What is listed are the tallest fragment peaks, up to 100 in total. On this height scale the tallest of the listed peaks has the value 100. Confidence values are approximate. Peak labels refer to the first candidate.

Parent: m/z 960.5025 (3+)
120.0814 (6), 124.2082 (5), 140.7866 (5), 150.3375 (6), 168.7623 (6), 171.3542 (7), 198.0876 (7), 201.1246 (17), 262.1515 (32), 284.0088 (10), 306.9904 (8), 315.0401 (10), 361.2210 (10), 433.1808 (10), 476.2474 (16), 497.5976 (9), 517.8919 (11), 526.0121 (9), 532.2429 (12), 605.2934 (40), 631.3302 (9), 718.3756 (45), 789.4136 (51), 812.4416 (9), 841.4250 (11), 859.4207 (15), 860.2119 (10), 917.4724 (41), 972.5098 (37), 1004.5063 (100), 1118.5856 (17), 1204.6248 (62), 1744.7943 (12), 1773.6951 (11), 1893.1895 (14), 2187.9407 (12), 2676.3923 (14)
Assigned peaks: 120.0814 = immonium F, 201.1246 = a2, 262.1515 = y2, 361.2210 = y3, 433.1808 = b4, 476.2474 = y4, 532.2429 = b5, 605.2934 = y5, 718.3756 = y6, 789.4136 = y7, 841.4250 = b8-H2O, 859.4207 = b8, 917.4724 = y8, 972.5098 = b9, 1004.5063 = y9, 1204.6248 = y11
Peptide matches:
* DLGM(+15.99)VVDLIFLNTEVSLSQALEDVSR: 99%
Mods: oxidation on M4
Molecular formula: C125H207N31O44S
Calculated monoisotopic mass: 2878.4634 Da
Bonds covered: 13 of 25
Protein match: Nuclear receptor coactivator 5 (NCOA5, Q9HCD5)
Location: 222-247
Precursor neutral mass: 2878.486 Da

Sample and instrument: The sample was sourced from Homo sapiens. Protease: trypsin. Spectra were acquired by HCD fragmentation.